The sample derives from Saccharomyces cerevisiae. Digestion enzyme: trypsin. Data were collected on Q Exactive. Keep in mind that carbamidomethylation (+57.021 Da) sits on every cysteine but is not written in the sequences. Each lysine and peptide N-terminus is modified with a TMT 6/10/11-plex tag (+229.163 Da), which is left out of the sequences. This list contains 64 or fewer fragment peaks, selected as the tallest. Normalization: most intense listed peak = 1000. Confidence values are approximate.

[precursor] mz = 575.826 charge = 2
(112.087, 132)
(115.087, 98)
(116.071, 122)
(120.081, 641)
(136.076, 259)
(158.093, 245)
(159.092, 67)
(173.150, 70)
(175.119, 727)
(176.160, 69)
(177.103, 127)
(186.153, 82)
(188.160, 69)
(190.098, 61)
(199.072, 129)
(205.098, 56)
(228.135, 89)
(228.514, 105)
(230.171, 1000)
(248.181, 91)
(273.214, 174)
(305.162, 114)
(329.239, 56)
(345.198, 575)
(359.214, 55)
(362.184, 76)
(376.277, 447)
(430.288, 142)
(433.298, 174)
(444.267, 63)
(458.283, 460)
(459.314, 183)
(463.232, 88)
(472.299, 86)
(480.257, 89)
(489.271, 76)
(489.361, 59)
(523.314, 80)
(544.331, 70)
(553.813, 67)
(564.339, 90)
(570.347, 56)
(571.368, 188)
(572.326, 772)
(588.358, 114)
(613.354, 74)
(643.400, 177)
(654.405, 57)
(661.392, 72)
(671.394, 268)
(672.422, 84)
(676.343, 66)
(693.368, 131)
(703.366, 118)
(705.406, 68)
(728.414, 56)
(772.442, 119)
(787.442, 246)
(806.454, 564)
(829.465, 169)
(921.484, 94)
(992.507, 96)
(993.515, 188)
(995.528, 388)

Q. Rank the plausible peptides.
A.
1. DINVTGFR: firm

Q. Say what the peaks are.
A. {"y1": 175.119, "y4": 480.257, "y6": 693.368, "y7": 806.454, "b1": 345.198, "b2": 458.283, "b3": 572.326, "b4": 671.394, "b5": 772.442, "b6": 829.465, "y1-NH3": 158.093, "y2-NH3": 305.162, "y3-NH3": 362.184, "y4-NH3": 463.232, "y6-NH3": 676.343, "a2": 430.288, "a3": 544.331, "a4": 643.400, "int. GF-CO": 177.103, "int. GF": 205.098, "int. IN": 228.135, "immonium R-NH3": 112.087, "immonium F": 120.081, "intact tag": 230.171}

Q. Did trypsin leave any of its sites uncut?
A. None were missed.

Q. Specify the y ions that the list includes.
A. y1, y4, y6 and y7.

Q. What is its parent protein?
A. Protein SYG1 (SYG1, P40528), residues 276 to 283.

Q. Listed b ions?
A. b1, b2, b3, b4, b5 and b6.